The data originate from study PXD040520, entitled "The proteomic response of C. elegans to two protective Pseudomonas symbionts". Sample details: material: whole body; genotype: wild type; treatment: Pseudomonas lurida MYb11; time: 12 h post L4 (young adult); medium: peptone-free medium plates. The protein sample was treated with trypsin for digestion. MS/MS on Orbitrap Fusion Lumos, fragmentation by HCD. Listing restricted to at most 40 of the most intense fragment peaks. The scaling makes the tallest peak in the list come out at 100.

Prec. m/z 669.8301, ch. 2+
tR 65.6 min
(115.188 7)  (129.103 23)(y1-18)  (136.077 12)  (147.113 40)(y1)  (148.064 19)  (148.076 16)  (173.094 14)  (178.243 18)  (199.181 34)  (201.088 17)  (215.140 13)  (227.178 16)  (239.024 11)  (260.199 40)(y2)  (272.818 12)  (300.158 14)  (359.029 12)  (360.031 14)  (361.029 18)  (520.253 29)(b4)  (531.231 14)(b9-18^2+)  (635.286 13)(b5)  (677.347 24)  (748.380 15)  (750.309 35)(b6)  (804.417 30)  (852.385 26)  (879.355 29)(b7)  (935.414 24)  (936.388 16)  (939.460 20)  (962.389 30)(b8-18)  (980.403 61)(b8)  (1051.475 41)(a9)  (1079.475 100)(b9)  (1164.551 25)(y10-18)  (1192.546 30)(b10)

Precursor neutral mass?
Neutral mass: 1337.646 Da; formula: (m/z − 1.00728) × 2.

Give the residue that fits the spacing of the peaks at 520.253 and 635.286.
The distance between the peaks is 115.033, which fits the residue mass of aspartate (D), 115.027.

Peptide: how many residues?
The peptide has 11 residues.

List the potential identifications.
1. RTFDDDETVIK	99%